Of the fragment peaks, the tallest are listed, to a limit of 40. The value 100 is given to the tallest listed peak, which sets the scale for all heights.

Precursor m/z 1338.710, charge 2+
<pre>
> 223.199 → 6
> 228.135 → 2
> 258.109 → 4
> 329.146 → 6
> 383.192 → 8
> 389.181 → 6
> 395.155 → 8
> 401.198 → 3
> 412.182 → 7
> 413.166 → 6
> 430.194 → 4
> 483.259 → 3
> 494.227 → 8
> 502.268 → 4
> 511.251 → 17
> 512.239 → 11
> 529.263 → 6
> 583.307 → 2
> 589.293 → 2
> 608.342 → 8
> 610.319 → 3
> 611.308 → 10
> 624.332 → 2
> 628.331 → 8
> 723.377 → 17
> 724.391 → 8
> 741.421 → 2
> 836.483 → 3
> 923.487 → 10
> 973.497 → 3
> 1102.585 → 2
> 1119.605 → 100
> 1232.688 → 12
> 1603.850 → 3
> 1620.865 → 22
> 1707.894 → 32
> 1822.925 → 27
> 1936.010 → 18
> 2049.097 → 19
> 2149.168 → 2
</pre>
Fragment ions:
- y5, 608.342
- y8, 923.487
- y10, 1119.605
- y11, 1232.688
- y14, 1620.865
- y15, 1707.894
- y16, 1822.925
- y17, 1936.010
- y18, 2049.097
- b2, 258.109
- b3, 329.146
- b4, 430.194
- b5, 529.263
- b6, 628.331
- b7, 741.421
- y10-NH3, 1102.585
- y14-NH3, 1603.850
- b4-H2O, 412.182
- b4-NH3, 413.166
- b5-H2O, 511.251
- b5-NH3, 512.239
- b6-H2O, 610.319
- b6-NH3, 611.308
- b7-NH3, 724.391
- b8-H2O, 836.483
- internal PYQ, 389.181
- internal PYQI, 502.268
- internal PVTVDA, 583.307
Rank 1: QEATVVLLDSPYQIPVTVDANYLK
Reliability: 99%
Other candidates: none found
Calculated mass: 2675.4058 Da
Bond coverage: 13 of 23
Protein: Transcription elongation factor Spt5 (nusG, A0A060HBV1)
Location: 190-213
Neutral mass: 2675.405 Da

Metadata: The sample was sourced from Nitrososphaera viennensis EN76. Experimental condition: strain: EN76; material: cells; treatment: copper limitation (TETA chelator); time: 13 days; extract: TRIzol protein extract. The proteins underwent trypsin digestion. Run on Q Exactive Plus. The software merged each recognised isotope cluster into one peak at charge 1.